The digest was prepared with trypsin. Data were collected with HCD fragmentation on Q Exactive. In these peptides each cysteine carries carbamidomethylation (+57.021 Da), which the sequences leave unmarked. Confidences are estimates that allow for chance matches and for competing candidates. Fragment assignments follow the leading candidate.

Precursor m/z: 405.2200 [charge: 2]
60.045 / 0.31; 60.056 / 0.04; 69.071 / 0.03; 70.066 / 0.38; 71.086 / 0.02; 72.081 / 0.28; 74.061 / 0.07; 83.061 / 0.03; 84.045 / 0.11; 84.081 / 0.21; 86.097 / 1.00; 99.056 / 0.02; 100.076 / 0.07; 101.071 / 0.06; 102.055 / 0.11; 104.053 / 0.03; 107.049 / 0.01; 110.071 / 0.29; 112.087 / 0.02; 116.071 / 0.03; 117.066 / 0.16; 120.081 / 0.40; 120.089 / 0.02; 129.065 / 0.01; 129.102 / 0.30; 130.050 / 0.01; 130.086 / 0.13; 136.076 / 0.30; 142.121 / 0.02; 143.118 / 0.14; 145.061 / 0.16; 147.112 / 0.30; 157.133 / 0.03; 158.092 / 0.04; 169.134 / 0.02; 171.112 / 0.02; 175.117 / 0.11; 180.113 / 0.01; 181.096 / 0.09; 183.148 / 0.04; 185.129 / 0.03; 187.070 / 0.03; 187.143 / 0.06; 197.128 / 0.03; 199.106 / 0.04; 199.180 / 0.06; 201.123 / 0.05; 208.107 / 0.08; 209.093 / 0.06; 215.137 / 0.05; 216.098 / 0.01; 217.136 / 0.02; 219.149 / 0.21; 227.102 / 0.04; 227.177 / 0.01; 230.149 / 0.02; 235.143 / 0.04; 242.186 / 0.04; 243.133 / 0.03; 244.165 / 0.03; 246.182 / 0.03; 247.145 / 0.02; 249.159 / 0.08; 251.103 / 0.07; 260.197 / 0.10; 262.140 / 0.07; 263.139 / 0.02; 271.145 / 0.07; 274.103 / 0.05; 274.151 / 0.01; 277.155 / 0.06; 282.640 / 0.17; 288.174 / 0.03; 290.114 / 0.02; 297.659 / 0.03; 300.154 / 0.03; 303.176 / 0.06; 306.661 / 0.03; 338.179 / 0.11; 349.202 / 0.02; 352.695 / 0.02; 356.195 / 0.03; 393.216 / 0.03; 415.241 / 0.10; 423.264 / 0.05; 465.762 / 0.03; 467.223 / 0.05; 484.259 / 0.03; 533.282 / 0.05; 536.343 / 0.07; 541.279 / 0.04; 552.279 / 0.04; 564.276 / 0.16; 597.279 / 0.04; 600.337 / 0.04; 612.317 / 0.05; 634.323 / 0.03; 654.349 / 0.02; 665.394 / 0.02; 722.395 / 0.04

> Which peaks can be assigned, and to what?
60.05 -> a1+; 84.05 -> imm. E-H2O; 84.08 -> imm. K-NH3; 86.10 -> imm. L/I; 102.06 -> imm. E; 117.07 -> a2+; 129.10 -> y1-H2O+; 130.09 -> y1-NH3+; 136.08 -> imm. Y; 145.06 -> b2+; 147.11 -> y1+; 242.19 -> y2-H2O+; 260.20 -> y2+; 274.10 -> b3+; 300.15 -> int. GEL; 423.26 -> y3+; 536.34 -> y4+

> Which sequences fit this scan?
SGELYIK
Confidence: probable, 90%

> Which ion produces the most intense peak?
The peak at m/z 86.097 is assigned to imm. L/I, which represents the immonium ion of leucine or isoleucine.

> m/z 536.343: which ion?
At m/z 536.343 the ion is y4+, which denotes the last 4 residues (LYIK), charge 1+.

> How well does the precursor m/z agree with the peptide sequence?
The calculated m/z equals 405.2238; accordingly, the error equals -9.4 ppm.

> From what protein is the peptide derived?
DNA polymerase delta catalytic subunit (POL3, P15436), residues 1031 to 1037.